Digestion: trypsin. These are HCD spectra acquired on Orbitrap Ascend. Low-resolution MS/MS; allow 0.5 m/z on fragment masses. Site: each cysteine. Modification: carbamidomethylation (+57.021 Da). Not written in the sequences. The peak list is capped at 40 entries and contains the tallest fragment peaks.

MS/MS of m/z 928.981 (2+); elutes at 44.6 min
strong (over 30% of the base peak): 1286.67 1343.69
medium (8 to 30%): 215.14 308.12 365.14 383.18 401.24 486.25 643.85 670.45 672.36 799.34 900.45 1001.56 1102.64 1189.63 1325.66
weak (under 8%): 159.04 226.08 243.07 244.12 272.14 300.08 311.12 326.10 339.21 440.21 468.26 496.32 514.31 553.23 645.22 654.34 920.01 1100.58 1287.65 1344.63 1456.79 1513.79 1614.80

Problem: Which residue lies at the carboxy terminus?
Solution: Lysine (K).

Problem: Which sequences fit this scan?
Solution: EITGIGPSTTTETETIAK[+8.0142] (prob. 0.99)

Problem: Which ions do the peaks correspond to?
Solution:
* 215.14 = a2
* 226.08 = y2
* 243.07 = b2
* 326.10 = b3-H2O
* 339.21 = y3
* 383.18 = b4-H2O
* 401.24 = b4
* 440.21 = y4
* 486.25 = a5
* 496.32 = b5-H2O
* 514.31 = b5
* 553.23 = b6-H2O
* 643.85 = y12++
* 670.45 = y6
* 672.36 = y13++
* 799.34 = y7
* 900.45 = y8
* 920.01 = p-H2O++
* 1001.56 = y9
* 1102.64 = y10
* 1189.63 = y11
* 1286.67 = y12
* 1287.65 = y12 13C
* 1325.66 = y13-H2O
* 1343.69 = y13
* 1344.63 = y13 13C
* 1456.79 = y14
* 1513.79 = y15
* 1614.80 = y16